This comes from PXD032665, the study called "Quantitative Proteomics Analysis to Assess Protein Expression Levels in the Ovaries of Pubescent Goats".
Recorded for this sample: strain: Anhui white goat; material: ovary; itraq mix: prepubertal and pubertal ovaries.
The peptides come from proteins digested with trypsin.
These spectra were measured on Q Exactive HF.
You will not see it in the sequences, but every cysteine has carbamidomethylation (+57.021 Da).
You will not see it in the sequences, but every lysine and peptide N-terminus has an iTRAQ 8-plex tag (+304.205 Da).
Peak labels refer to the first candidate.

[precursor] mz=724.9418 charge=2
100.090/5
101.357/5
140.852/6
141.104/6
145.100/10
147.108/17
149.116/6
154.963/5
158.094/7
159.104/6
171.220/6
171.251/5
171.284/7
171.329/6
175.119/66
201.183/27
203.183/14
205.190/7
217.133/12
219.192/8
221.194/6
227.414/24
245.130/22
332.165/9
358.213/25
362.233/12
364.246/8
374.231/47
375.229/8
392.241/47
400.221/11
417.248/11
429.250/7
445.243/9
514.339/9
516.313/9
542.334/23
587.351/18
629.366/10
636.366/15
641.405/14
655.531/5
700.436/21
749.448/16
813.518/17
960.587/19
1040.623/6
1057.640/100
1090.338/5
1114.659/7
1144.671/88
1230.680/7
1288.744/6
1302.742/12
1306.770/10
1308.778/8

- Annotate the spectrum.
  175.119 [y1] | 417.248 [y3] | 516.313 [y4] | 587.351 [y5] | 700.436 [y6] | 813.518 [y7] | 960.587 [y8] | 1057.640 [y9] | 392.241 [b1] | 636.366 [b3] | 749.448 [b4] | 158.094 [y1-NH3] | 400.221 [y3-NH3] | 1040.623 [y9-NH3] | 364.246 [a1] | 217.133 [int PF-CO] | 245.130 [int PF] | 358.213 [int PFL] | 542.334 [int PFLLA] | 641.405 [int PFLLAV]

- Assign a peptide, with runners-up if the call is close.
  SPFLLAVLER - 99%